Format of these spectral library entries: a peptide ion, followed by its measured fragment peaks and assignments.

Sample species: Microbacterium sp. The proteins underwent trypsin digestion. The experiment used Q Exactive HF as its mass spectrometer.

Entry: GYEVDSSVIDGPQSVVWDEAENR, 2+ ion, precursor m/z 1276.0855
mz 193.097 intens 114 = a2
mz 213.311 intens 97
mz 221.093 intens 228 = b2
mz 289.161 intens 102 = y2
mz 350.133 intens 245 = b3
mz 489.241 intens 85 = y4
mz 618.281 intens 227 = y5
mz 720.285 intens 73 = b7-H2O
mz 733.306 intens 228 = y6
mz 919.397 intens 496 = y7
mz 1018.465 intens 325 = y8
mz 1429.663 intens 87 = y12
mz 1486.699 intens 999 = y13
mz 1601.723 intens 491 = y14
mz 1602.748 intens 96
mz 1714.814 intens 504 = y15
mz 1813.864 intens 82 = y16
mz 1900.898 intens 98 = y17
Probability correct: 99%

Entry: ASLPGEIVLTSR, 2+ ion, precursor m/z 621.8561
mz 86.097 intens 999 = immonium L/I
mz 101.071 intens 19
mz 102.055 intens 42 = immonium E
mz 104.053 intens 16
mz 110.072 intens 124
mz 120.081 intens 80
mz 127.086 intens 48 = internal PG-CO
mz 129.102 intens 171
mz 130.065 intens 23
mz 130.086 intens 55
mz 131.081 intens 18 = a2
mz 136.076 intens 50
mz 141.066 intens 47 = b2-H2O
mz 141.102 intens 12
mz 145.097 intens 86
mz 147.113 intens 46
mz 155.081 intens 191 = internal PG
mz 159.077 intens 82 = b2
mz 159.091 intens 15
mz 166.087 intens 14
mz 169.097 intens 17
mz 173.092 intens 47
mz 175.119 intens 119 = y1
mz 183.149 intens 17
mz 186.087 intens 13
mz 186.123 intens 66
mz 187.070 intens 12 = internal GE
mz 197.129 intens 22 = internal LT-H2O
mz 203.121 intens 15
mz 209.105 intens 12
mz 214.119 intens 22
mz 215.139 intens 53 = internal LT
mz 226.118 intens 13
mz 231.060 intens 15
mz 254.150 intens 189 = b3-H2O
mz 255.112 intens 44
mz 256.129 intens 38
mz 262.151 intens 57 = y2
mz 272.163 intens 14 = b3
mz 273.125 intens 30
mz 283.108 intens 40
mz 284.124 intens 301 = internal PGE
mz 291.134 intens 21
mz 296.161 intens 12
mz 297.120 intens 15
mz 300.154 intens 16 = internal GEI
mz 301.120 intens 15
mz 340.197 intens 12
mz 363.199 intens 115 = y3
mz 369.214 intens 88 = b4
mz 397.208 intens 189 = internal LPGE
mz 468.281 intens 16
mz 476.282 intens 203 = y4
mz 486.282 intens 75 = y9++
mz 496.277 intens 62 = internal PGEIV
mz 575.352 intens 300 = y5
mz 688.433 intens 203 = y6
mz 733.396 intens 79
mz 817.472 intens 116 = y7
mz 874.499 intens 388 = y8
mz 918.515 intens 44
mz 943.787 intens 12
mz 971.551 intens 871 = y9
mz 1084.629 intens 23 = y10
Probability correct: 99%